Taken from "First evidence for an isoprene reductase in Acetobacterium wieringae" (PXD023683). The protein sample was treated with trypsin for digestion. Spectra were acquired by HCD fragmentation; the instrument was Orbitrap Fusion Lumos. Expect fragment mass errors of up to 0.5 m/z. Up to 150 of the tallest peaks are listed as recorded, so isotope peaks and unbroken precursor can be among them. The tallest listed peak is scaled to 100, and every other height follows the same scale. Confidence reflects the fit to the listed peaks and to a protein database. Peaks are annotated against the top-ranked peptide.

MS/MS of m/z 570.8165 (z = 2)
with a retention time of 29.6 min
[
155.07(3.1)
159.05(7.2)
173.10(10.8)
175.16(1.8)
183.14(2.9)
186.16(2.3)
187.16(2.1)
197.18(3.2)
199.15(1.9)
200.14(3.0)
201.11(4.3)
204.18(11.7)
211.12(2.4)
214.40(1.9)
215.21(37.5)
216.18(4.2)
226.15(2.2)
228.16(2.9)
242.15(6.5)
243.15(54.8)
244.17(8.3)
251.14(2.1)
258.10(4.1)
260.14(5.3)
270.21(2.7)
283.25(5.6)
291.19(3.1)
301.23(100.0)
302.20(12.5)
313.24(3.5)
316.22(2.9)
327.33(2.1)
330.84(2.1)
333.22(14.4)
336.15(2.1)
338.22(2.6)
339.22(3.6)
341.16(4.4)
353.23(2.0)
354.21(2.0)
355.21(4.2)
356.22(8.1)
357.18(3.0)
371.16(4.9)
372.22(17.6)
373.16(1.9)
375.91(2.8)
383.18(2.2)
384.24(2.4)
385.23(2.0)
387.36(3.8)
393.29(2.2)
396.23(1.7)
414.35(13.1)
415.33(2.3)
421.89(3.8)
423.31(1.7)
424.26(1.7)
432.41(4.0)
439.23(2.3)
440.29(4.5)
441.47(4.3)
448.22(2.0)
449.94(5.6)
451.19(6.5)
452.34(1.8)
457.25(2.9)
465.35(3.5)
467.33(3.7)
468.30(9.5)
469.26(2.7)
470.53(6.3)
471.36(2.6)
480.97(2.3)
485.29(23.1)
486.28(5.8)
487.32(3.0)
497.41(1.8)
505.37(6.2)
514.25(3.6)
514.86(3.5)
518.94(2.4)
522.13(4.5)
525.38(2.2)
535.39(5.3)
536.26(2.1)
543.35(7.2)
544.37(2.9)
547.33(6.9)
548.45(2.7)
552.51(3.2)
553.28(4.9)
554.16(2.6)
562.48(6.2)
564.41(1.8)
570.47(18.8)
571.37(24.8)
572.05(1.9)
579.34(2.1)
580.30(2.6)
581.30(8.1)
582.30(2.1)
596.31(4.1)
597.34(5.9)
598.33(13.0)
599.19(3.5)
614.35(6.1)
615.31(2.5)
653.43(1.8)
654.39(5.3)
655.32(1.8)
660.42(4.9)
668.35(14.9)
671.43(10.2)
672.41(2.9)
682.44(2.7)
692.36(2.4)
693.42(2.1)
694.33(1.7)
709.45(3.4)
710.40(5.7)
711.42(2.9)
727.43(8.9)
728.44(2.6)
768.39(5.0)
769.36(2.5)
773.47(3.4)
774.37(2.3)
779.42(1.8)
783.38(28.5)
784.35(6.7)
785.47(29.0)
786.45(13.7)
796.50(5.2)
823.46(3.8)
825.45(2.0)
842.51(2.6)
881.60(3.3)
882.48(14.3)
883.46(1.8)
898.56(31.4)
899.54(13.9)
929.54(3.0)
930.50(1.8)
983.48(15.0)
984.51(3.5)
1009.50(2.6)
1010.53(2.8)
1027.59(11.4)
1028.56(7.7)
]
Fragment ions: y2 204.18 | y3 301.23 | y4 414.35 | y5 543.35 | y6 671.43 | y7 785.47 | y8 898.56 | y9 1027.59 | b2 243.15 | b3 356.22 | b5 598.33 | b6 727.43 | y2-H2O 186.16 | y3-H2O 283.25 | y5-H2O 525.38 | y6-NH3 654.39 | y7-NH3 768.39 | y9-NH3 1010.53 | b3-H2O 338.22 | b5-NH3 581.30 | b6-NH3 710.40 | b7-NH3 823.46 | a2 215.21 | y4 13C 415.33 | y5 13C 544.37 | b5-NH3 13C 582.30 | b5 13C 599.19 | y6-NH3 13C 655.32 | y6 13C 672.41 | b6-NH3 13C 711.42 | b6 13C 728.44 | y7-NH3 13C 769.36 | y7 13C 786.45 | y8 13C 899.54 | y9 13C 1028.56
Peptide: LEINQEIPGK, probability 0.99
Modifications: none
Bond coverage: 8 of 9
Stretches of unproven order: G9-K10